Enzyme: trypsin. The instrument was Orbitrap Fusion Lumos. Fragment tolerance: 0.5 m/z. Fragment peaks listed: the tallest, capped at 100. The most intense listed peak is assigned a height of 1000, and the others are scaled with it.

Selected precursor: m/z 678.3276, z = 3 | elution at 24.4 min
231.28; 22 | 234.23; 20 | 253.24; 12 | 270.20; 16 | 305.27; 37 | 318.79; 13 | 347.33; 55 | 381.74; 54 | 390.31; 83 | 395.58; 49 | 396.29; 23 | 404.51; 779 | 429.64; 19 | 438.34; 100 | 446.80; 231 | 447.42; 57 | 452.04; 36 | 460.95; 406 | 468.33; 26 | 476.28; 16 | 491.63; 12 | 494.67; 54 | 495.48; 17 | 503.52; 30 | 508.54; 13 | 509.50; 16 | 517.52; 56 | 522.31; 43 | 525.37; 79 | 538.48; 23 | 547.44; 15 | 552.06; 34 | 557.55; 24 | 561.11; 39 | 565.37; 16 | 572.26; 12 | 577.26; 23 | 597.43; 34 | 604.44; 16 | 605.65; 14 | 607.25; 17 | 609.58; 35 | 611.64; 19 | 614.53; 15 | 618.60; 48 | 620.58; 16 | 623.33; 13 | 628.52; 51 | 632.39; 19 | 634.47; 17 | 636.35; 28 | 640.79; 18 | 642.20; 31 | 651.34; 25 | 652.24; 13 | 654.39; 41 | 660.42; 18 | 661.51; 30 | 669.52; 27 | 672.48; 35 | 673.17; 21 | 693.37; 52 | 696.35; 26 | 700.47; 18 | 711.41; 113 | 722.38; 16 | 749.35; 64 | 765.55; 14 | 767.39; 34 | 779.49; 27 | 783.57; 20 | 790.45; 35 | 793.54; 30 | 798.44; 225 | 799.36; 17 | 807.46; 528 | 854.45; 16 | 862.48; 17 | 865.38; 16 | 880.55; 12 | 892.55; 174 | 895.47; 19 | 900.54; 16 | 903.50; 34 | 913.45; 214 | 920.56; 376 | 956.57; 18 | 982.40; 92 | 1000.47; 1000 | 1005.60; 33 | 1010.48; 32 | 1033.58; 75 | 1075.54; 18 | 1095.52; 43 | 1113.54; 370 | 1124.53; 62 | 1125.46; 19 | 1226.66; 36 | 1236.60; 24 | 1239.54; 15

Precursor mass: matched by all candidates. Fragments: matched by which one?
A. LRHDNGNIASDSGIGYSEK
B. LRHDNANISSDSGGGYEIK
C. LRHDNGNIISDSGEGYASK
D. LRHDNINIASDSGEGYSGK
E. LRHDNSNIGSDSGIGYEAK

C, LRHDNGNIISDSGEGYASK. Match counts for b and y ions: 17 for A, 8 for B, 30 for C, 7 for D and 7 for E.

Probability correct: 99%
Peak assignments: 1000.47 (y10) | 404.51 (b7^2+) | 807.46 (b7) | 460.95 (b8^2+ or b13^3+) | 920.56 (b8) | 1113.54 (y11) | 798.44 (y8) | 913.45 (y9) | 892.55 (a8) | 711.41 (y7) | 982.40 (y10-18) | 390.31 (b3-17) | 525.37 (y5) | 1033.58 (b9) | 517.52 (b9^2+) | 1095.52 (y11-18) | 522.31 (b4) | 654.39 (y6) | 305.27 (y3) | 1226.66 (y12) | 790.45 (b7-17) | 903.50 (b8-17) | 779.49 (a7) | 468.33 (y4) | 557.55 (y11^2+) | 234.23 (y2) | 799.36 (y8 13C)